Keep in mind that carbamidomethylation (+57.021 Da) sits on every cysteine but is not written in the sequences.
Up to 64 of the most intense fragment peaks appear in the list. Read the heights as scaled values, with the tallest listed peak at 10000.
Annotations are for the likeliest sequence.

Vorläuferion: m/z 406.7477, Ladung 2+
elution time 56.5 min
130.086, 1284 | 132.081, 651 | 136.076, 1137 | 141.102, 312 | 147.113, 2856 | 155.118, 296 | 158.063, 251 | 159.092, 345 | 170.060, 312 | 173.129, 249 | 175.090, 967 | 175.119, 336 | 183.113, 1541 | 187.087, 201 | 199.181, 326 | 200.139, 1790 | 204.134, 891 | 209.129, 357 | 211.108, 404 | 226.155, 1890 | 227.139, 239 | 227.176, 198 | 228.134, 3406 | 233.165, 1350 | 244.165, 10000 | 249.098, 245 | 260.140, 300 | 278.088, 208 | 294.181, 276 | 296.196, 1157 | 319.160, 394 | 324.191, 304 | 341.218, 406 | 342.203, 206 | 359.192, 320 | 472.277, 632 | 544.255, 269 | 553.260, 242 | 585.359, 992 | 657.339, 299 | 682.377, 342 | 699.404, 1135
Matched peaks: 147.113 (y1 +K); 244.165 (y2 +P); 359.192 (y3 +D); 472.277 (y4 +L); 585.359 (y5 +I); 699.404 (y6 +N); 228.134 (b2 +IN); 341.218 (b3 +I); 130.086 (y1-NH3); 226.155 (y2-H2O); 227.139 (y2-NH3); 682.377 (y6-NH3); 211.108 (b2-NH3); 324.191 (b3-NH3); 200.139 (a2); 199.181 (IL-CO internal); 227.176 (IL internal); 342.203 (ILD internal)
Possible sequences: {"INILDPK": "50%", "LNILDPK": "50%"}
Leucine and isoleucine cannot be told apart here.
Measured neutral mass: 811.481 Da

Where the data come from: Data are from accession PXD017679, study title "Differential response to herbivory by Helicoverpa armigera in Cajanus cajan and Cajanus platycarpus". The sample derives from Cajanus cajan. Proteins were cut into peptides with trypsin. Instrument for these spectra: Q Exactive HF.